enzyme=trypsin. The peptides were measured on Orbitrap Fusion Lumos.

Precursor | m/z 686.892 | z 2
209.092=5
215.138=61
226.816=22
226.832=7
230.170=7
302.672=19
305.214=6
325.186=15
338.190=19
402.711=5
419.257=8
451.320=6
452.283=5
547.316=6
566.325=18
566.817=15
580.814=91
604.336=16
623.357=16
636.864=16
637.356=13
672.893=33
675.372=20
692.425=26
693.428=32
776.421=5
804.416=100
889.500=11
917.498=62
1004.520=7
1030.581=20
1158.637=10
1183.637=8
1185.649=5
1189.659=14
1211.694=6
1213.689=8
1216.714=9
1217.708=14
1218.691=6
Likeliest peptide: [+304.2071]-NQGAELIQPV
Chance of being right: 0.99
PTMs: a TMTpro tag on the N-terminus
Molecular formula: C54[13C]7H102N14[15N]2O19
Calculated monoisotopic mass: 1371.7683 Da
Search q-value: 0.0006
Stretches of unproven order: P9-V10
Ion assignments: 215.138 = y2; 305.214 = tag ion; 325.186 = y3-H2O; 419.257 = b1; 452.283 = int(LIQP); 547.316 = b2; 604.336 = b3; 675.372 = b4; 776.421 = a5; 804.416 = b5; 889.500 = a6; 917.498 = b6; 1030.581 = b7; 1158.637 = b8